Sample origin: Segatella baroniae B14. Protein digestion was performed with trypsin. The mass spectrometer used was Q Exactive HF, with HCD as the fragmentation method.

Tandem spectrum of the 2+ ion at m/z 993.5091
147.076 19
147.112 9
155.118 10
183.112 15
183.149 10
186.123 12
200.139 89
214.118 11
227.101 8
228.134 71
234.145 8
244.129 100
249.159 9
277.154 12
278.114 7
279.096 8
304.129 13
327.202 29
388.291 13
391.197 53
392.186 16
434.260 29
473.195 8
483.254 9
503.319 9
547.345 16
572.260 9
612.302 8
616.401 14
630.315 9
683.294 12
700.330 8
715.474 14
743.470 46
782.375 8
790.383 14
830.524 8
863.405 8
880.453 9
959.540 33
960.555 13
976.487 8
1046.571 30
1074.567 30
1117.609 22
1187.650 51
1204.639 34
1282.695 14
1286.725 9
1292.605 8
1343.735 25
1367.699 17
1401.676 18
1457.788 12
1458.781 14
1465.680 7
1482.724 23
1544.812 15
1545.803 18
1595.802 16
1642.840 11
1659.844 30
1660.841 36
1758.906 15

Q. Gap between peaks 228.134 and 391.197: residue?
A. Measured gap 163.063 versus residue mass 163.063: a match to tyrosine (Y).

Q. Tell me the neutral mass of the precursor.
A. Computed: 1985.004 Da. Method: (m/z − 1.00728) × 2.

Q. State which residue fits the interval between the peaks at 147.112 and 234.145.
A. For a gap of 87.033, the match is serine (S), with residue mass 87.032.

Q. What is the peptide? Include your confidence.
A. NLYLDYSASSEPVISLSK (99%)

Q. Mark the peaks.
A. y1 147.112; a2 200.139; int EP 227.101; b2 228.134; y2 234.145; int LY-28 249.159; int LY 277.154; int DY 279.096; b3 391.197; y4 434.260; y5 547.345; y7 743.470; b6 782.375; y9 959.540; y10 1046.571; y11 1117.609; y12 1204.639; y13 1367.699; y14 1482.724; y15 1595.802